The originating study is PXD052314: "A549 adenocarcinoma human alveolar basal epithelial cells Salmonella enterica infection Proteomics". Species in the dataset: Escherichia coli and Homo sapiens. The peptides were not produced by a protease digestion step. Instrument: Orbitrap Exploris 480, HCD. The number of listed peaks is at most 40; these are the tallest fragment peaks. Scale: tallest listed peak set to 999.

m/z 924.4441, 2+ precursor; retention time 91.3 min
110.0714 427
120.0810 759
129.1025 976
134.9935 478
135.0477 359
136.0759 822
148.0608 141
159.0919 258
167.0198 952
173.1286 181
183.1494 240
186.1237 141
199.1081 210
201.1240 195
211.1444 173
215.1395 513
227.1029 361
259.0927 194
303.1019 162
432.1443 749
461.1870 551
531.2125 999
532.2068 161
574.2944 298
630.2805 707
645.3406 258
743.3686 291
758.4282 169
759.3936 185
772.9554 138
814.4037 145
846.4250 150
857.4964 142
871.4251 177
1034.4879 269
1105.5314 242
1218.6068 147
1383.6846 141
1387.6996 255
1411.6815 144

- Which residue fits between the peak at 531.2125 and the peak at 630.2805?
  The distance between the peaks is 99.0680, which fits the residue mass of valine (V), 99.0684.

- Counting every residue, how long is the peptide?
  17 amino acid residues.

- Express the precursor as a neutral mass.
  1846.874 Da. Working: subtract the proton mass 1.00728 from the m/z, then multiply by 2.

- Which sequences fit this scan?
  [+42.0106]-MEEVVIAGMSGKLPESE, probability 0.98

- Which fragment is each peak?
    148.0608 y1
  303.1019 b2
  432.1443 b3
  461.1870 y4
  531.2125 b4
  630.2805 b5
  743.3686 b6
  759.3936 y7
  814.4037 b7
  846.4250 y8
  871.4251 b8
  1034.4879 y10
  1105.5314 y11
  1218.6068 y12
  1387.6996 b13

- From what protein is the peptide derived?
  Fatty acid synthase (FASN, P49327, Homo sapiens), residues 1 to 17.

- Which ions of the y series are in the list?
  y1, y4, y7, y8, y10, y11 and y12.